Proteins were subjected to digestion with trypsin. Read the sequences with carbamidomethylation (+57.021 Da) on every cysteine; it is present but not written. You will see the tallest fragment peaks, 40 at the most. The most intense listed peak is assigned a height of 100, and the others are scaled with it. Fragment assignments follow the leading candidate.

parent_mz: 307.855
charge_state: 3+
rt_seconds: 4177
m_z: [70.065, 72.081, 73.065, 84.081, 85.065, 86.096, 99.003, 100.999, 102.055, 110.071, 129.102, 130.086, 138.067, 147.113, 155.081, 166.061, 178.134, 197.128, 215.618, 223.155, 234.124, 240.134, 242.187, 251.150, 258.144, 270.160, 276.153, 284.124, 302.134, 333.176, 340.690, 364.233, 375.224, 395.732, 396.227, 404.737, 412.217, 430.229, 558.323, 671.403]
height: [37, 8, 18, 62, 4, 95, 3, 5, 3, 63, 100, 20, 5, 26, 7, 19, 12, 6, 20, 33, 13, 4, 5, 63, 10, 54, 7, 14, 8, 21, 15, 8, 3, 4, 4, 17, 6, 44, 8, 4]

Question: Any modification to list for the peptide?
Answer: None to report.

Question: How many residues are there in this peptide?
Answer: Residues: 8.

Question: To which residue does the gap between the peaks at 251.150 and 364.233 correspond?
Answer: Difference 113.083, in line with leucine or isoleucine (L/I) (residue mass 113.084).

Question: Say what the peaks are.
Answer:
ion	m/z
y1 +K	147.11
y2 +E	276.15
y3 +G	333.18
y4 +P	430.23
y4(2+)	215.62
y5 +K	558.32
y6 +L	671.40
y7(2+) +H	404.74
y7(3+)	270.16
b2 +LH	251.15
b3 +L	364.23
y1-H2O	129.10
y1-NH3	130.09
y2-H2O	258.14
y4-H2O	412.22
y7-H2O(2+)	395.73
y7-NH3(2+)	396.23
a2	223.16
PG internal	155.08
LK internal	242.19
PGE internal	284.12
immonium P	70.07
immonium K-NH3	84.08
immonium L/I	86.10
immonium E	102.06
immonium H	110.07

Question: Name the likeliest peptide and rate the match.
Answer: LHLKPGEK - 99%